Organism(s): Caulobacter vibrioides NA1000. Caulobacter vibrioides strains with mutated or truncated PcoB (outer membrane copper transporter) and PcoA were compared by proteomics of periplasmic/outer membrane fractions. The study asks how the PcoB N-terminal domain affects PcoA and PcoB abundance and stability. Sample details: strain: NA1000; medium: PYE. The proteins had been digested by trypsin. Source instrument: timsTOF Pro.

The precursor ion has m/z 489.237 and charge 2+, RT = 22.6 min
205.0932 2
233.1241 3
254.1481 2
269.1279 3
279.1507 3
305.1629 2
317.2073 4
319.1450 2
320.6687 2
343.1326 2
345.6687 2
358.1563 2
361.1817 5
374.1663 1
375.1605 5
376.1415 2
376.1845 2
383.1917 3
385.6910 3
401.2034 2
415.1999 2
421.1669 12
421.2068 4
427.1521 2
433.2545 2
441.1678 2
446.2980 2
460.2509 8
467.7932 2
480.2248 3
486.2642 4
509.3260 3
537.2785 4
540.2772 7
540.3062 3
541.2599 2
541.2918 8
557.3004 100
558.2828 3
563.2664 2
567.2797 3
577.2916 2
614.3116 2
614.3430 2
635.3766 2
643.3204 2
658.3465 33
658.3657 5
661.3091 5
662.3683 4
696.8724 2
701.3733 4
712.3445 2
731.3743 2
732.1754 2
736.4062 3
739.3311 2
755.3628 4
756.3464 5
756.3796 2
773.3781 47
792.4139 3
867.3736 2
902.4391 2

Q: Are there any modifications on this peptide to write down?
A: Modifications to report: none.

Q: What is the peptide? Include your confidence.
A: GFDTPVGER
Certainty: confident, 99%

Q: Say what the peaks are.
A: y3 (361.1817), y4 (460.2509), y5 (557.3004), y5^2+ (279.1507), y6 (658.3465), y7 (773.3781), b2 (205.0932), b4 (421.1669), y5-NH3 (540.2772), y6-H2O^2+ (320.6687), y7-H2O (755.3628), y7-NH3 (756.3464), y8-H2O (902.4391), prec-H2O^2+ (480.2248), PVG internal (254.1481), PVGE internal (383.1917)